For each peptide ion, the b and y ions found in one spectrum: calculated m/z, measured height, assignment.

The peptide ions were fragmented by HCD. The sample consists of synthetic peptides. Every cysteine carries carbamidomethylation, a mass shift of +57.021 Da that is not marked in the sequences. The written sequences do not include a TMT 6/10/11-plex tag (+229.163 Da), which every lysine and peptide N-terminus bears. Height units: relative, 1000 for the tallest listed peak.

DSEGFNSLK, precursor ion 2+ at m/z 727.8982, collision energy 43
345.197		860 "b(1)"
376.276		1000 "y(1)"
432.229		340 "b(2)"
489.360		270 "y(2)"
561.272		450 "b(3)"
576.392		290 "y(3)"
618.293		430 "b(4)"
690.435		200 "y(4)"
765.362		280 "b(5)"
837.503		70 "y(5)"
879.405		380 "b(6)"
894.525		150 "y(6)"
966.437		240 "b(7)"
1023.567		40 "y(7)"
1079.521		70 "b(8)"
1110.599		120 "y(8)"

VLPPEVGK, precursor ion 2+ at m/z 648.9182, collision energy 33
329.239		680 "b(1)"
376.276		50 "y(1)"
379.734		50 "y(5)++"
428.260		420 "y(6)++"
433.297		130 "y(2)"
442.323		1000 "b(2)"
484.803		20 "y(7)++"
532.366		100 "y(3)"
539.375		40 "b(3)"
661.408		50 "y(4)"
758.461		180 "y(5)"
765.471		30 "b(5)"
855.514		810 "y(6)"
864.539		20 "b(6)"
968.598		150 "y(7)"

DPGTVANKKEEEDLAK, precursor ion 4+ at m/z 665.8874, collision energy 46
345.197		1000 "b(1)"
376.276		300 "y(1)"
442.250		30 "b(2)"
447.313		210 "y(2)"
499.271		80 "b(3)"
560.397		310 "y(3)"
600.319		160 "b(4)"
619.694		10 "b(11)+++"
621.366		20 "b(8)++"
675.424		100 "y(4)"
699.387		90 "b(5)"
701.051		60 "b(13)+++"
710.408		10 "y(8)++"
721.426		20 "y(13)+++"
770.425		50 "b(6)"
772.784		20 "y(15)+++"
804.466		70 "y(5)"
884.468		40 "b(7)"
933.509		60 "y(6)"
981.577		10 "y(11)++"
1062.552		60 "y(7)"
1081.635		30 "y(13)++"

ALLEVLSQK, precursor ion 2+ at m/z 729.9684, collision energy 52
301.207		1000 "b(1)"
376.276		130 "y(1)"
414.291		650 "b(2)"
504.334		40 "y(2)"
527.375		300 "b(3)"
591.366		70 "y(3)"
656.418		380 "b(4)"
704.450		30 "y(4)"
755.486		60 "b(5)"

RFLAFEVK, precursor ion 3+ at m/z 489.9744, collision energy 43
193.639		290 "b(1)++"
238.176		10 "y(2)++"
267.173		140 "b(2)++"
323.716		140 "b(3)++"
359.234		190 "b(4)++"
376.276		1000 "y(1)"
386.271		140 "b(1)"
432.768		160 "b(5)++"
475.344		710 "y(2)"
497.290		460 "b(6)++"
533.340		70 "b(2)"
546.824		50 "b(7)++"
604.387		380 "y(3)"
646.424		90 "b(3)"
717.461		140 "b(4)"
751.455		150 "y(4)"
822.492		80 "y(5)"
864.529		70 "b(5)"
935.576		20 "y(6)"
993.572		170 "b(6)"
1082.645		10 "y(7)"
1092.640		20 "b(7)"

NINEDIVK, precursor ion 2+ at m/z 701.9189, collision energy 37
344.213		1000 "b(1)"
376.276		880 "y(1)"
457.297		320 "b(2)"
475.344		400 "y(2)"
571.340		170 "b(3)"
588.428		470 "y(3)"
700.383		130 "b(4)"
703.455		150 "y(4)"
815.410		660 "b(5)"
832.498		80 "y(5)"
928.494		220 "b(6)"
946.541		170 "y(6)"
1027.562		150 "b(7)"
1059.625		90 "y(7)"

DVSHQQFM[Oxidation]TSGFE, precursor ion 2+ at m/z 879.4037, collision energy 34
148.060		60 "y(1)"
295.129		80 "y(2)"
345.197		180 "b(1)"
352.150		20 "y(3)"
439.182		30 "y(4)"
444.266		160 "b(2)"
462.740		1000 "b(6)++"
531.298		300 "b(3)"
536.275		540 "b(7)++"
540.230		30 "y(5)"
609.792		320 "b(8)++"
660.316		60 "b(9)++"
668.357		490 "b(4)"
687.265		20 "y(6)"
703.832		30 "b(10)++"
732.343		40 "b(11)++"
796.415		350 "b(5)"
924.474		230 "b(6)"
1071.542		110 "b(7)"
1218.578		10 "b(8)"